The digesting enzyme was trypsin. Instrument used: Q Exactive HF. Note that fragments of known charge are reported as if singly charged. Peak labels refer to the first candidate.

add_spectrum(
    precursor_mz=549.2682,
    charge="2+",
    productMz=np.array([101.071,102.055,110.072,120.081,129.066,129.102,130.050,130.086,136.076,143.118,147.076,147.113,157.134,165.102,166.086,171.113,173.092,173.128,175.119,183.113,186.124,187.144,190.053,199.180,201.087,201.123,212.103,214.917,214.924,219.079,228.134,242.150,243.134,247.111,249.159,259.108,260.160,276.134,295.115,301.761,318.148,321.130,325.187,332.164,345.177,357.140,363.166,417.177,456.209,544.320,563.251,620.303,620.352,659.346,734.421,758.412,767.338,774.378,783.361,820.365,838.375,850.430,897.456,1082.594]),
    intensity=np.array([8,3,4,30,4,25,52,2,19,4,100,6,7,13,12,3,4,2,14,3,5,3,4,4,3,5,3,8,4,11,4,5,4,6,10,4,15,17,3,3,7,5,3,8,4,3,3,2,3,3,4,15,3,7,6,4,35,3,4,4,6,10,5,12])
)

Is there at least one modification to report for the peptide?
Yes, record oxidation on M7.

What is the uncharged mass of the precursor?
1096.522 Da, which is the difference m/z − 1.00728 multiplied by 2.

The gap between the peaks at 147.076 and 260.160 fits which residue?
Delta = 113.084; match: leucine or isoleucine (L/I) (residue mass 113.084).

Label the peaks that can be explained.
y1 +Q 147.076
y2 +L 260.160
b2 +FQ 276.134
b3 +S 363.166
b6 +SAV 620.303
b7 +M[+15.9949] 767.338
b8 +A 838.375
y1-H2O 129.066
y1-NH3 130.050
y2-H2O 242.150
y2-NH3 243.134
b2-NH3 259.108
b8-CH4SO 774.378
b8-H2O 820.365
int(AV-CO) 143.118
int(AV) 171.113
int(M[+15.9949]A) 219.079
int(VM[+15.9949]) 247.111
int(AVM[+15.9949]) 318.148
int(M[+15.9949]AL) 332.164
int(SSAV) 345.177
immonium Q 101.071
immonium F 120.081

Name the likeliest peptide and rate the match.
{"FQSSAVM[+15.9949]ALQ": "almost certain, 99%"}